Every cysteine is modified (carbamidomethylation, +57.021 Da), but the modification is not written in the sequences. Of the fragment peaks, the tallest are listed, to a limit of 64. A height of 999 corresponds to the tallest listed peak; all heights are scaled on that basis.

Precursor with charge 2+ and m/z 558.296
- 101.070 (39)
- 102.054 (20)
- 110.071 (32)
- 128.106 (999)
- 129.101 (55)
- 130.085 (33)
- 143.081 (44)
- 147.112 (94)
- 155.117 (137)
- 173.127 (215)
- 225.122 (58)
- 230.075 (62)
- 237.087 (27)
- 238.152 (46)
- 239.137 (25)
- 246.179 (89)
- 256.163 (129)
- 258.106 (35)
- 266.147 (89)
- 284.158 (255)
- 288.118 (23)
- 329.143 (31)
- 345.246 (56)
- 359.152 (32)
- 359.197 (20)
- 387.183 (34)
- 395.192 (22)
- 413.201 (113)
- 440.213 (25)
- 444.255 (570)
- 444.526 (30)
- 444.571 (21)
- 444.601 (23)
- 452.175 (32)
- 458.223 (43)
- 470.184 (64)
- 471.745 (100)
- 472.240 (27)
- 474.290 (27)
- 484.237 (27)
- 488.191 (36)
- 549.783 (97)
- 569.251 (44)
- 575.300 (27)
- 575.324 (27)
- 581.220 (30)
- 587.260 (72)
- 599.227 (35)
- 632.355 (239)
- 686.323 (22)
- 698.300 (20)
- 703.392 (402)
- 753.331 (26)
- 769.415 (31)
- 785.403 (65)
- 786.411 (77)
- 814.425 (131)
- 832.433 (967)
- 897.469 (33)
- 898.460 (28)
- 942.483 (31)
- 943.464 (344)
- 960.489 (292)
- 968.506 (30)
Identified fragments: y1+ +K at 147.11, y2+ +V at 246.18, y3+ +V at 345.25, y4+ +E at 474.29, y6+ +GT at 632.36, y7+ +A at 703.39, y8+ +E at 832.43, y9+ +Q at 960.49, b2+ +(+42.01)-IQ at 284.16, b3+ +E at 413.20, b4+ +A at 484.24, y1-H2O+ at 129.10, y1-NH3+ at 130.09, y8-H2O+ at 814.43, y9-H2O+ at 942.48, y9-NH3+ at 943.46, y9-H2O++ at 471.75, y9-NH3++ at 472.24, b2-H2O+ at 266.15, b3-H2O+ at 395.19, b7-H2O+ at 753.33, a1+ at 128.11, a2+ at 256.16, precursor-NH3++ at 549.78, QE internal at 258.11, GTE internal at 288.12, QEA internal at 329.14, EAGT internal at 359.15, GTEV internal at 387.18, imm. Q at 101.07, imm. E at 102.05
Putative peptide: (+42.01)-IQEAGTEVVK (0.99)
Modifications: acetylation on the N-terminus
Monoisotopic mass: 1114.5870 Da
Share of listed intensity explained: 70%
Cleavages seen: 8 of 9
From protein: Malate dehydrogenase, mitochondrial (MDH2, P40926)
Location: 230-239
Observed mass: 1114.577 Da
Residues whose order the peaks leave open: G5-T6

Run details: The sample was prepared from Homo sapiens. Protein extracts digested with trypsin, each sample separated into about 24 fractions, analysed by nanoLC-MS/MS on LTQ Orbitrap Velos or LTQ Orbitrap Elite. The proteins had been digested by trypsin. Peptides were fragmented with HCD.